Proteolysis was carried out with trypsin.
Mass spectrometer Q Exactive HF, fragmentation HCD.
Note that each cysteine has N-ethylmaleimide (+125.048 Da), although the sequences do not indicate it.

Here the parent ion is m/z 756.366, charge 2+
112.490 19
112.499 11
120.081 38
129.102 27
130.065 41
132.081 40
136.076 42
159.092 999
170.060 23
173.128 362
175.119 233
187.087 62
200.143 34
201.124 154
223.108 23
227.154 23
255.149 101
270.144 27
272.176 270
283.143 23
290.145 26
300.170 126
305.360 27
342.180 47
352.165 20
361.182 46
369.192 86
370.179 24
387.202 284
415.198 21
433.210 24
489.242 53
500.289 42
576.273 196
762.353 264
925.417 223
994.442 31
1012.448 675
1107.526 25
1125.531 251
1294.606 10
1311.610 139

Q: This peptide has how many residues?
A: Peptide length = 12 residues.

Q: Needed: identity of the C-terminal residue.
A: Arginine (R)

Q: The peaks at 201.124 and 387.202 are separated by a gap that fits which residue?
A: The gap is 186.078, which matches tryptophan (W), residue mass 186.079.

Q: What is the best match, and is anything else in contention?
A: SIWLSYWSQADR
Match confidence: 0.99

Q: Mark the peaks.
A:
175.12,y1
290.15,y2
361.18,y3
489.24,y4
576.27,y5
762.35,y6
925.42,y7
1012.45,y8
1125.53,y9
1311.61,y10
201.12,b2
387.20,b3
500.29,b4
994.44,y8-H2O
1107.53,y9-H2O
369.19,b3-H2O
173.13,a2
272.18,internal IW-CO
300.17,internal IW
136.08,immonium Y
159.09,immonium W

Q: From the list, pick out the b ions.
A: b2, b3 and b4.

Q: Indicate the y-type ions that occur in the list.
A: y1, y2, y3, y4, y5, y6, y7, y8, y9 and y10.

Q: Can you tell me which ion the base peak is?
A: Identity of m/z 159.092: immonium W - the immonium ion of tryptophan.

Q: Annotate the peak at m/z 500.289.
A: At m/z 500.289: b4, corresponding to the first 4 residues (SIWL), charge 1+.